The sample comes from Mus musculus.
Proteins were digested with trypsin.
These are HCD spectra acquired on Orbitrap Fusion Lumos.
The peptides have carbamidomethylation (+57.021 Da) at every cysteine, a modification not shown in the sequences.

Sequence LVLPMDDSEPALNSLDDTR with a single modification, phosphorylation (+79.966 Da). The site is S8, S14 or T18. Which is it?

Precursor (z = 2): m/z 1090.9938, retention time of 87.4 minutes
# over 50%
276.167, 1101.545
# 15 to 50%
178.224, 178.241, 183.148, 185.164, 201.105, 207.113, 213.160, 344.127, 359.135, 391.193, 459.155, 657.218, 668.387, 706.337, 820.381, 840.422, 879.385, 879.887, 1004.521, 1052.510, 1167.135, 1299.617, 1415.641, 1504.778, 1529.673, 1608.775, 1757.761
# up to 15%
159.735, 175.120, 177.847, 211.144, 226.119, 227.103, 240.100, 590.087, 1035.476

Take y(6) at 706.337, y(7) at 820.381 and y(10) at 1101.545: this evidence fits S8 and not S14. Placement on S8 fits y(2) at 276.167, y(7) at 820.381 and y(10) at 1101.545; placement on T18 does not. The position is S8, as in LVLPMDDS[+79.9663]EPALNSLDDTR.

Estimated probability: 99%
Peak labels:
m/z 175.120: y(1)
m/z 183.148: internal-LP-CO
m/z 185.164: a(2)
m/z 211.144: internal-LP
m/z 213.160: b(2)
m/z 227.103: internal-EP
m/z 276.167: y(2)
m/z 344.127: internal-PMD
m/z 391.193: y(3)
m/z 459.155: internal-PMDD
m/z 706.337: y(6)
m/z 820.381: y(7)
m/z 879.385: y(16)-H3PO4^2+
m/z 879.887: y(16)-H3PO4^2+ M+1
m/z 1101.545: y(10)
m/z 1299.617: y(12)-H3PO4
m/z 1529.673: y(14)-H3PO4
m/z 1757.761: y(16)-H3PO4